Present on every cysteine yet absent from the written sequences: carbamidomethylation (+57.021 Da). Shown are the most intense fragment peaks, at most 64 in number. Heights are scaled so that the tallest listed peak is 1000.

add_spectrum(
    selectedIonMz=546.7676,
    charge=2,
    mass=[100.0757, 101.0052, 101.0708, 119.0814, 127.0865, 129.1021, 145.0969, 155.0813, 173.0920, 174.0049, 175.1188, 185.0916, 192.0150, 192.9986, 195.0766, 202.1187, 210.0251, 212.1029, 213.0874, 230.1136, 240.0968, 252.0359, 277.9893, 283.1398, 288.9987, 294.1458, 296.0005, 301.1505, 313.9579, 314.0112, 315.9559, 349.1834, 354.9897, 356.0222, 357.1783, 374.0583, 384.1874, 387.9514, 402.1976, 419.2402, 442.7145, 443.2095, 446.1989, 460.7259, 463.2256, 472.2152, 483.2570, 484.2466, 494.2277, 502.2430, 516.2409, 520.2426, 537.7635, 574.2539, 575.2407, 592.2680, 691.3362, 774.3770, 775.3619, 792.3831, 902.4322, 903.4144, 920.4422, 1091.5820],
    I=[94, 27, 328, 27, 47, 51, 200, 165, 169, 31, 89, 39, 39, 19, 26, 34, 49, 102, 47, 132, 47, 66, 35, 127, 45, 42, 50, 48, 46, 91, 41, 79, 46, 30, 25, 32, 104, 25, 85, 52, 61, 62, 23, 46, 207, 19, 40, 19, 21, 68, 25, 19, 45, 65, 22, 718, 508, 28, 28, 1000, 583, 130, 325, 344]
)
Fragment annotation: y1 +R 175.1188; y3 +SS 349.1834; y4 +N 463.2256; y5 +E 592.2680; y6 +V 691.3362; y7 +T 792.3831; y8 +Q 920.4422; y8^2+ 460.7259; b2 +AT 173.0920; b3 +Q 301.1505; b4 +T 402.1976; y4-NH3 446.1989; y5-H2O 574.2539; y5-NH3 575.2407; y7-H2O 774.3770; y7-NH3 775.3619; y8-H2O 902.4322; y8-NH3 903.4144; y9-H2O^2+ 502.2430; b2-H2O 155.0813; b3-H2O 283.1398; b4-H2O 384.1874; b5-H2O 483.2570; a2 145.0969; prec-H2O^2+ 537.7635; internal-TQ-CO 202.1187; internal-TQ-H2O 212.1029; internal-TQ 230.1136; immonium Q 101.0708
Ranked matches:
1) ATQTVENSSR (firm)
PTMs: none | Chemical formula: C42H73N15O19 | Monoisotopic mass: 1091.5207 Da | Precursor error: -0.1 ppm | Backbone bonds with an ion: 7 of 9 | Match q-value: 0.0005 | Residues whose order the peaks leave open: A1-T2

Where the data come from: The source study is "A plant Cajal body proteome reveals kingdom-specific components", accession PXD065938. Species sampled: Nicotiana benthamiana. Formaldehyde-fixed leaves; FANS then FAPS of CoilinA-GFP particles, ultracentrifugation; or TurboID biotin labelling with streptavidin enrichment. SDS-PAGE in-gel digestion, C18 StageTips; nanoLC-MS/MS on Exploris 480 (top20 HCD) or Q Exactive HF (top7). Conditions of this sample: material: leaf nuclear fractions and isolated Cajal bodies; extract: fluorescence-activated sorted nuclei and particles, crosslink reversed; method: label-free, Orbitrap Exploris 480, top20 HCD; pooled peak list. Digestion of the proteins employed trypsin. Note that fragments of known charge are reported as if singly charged.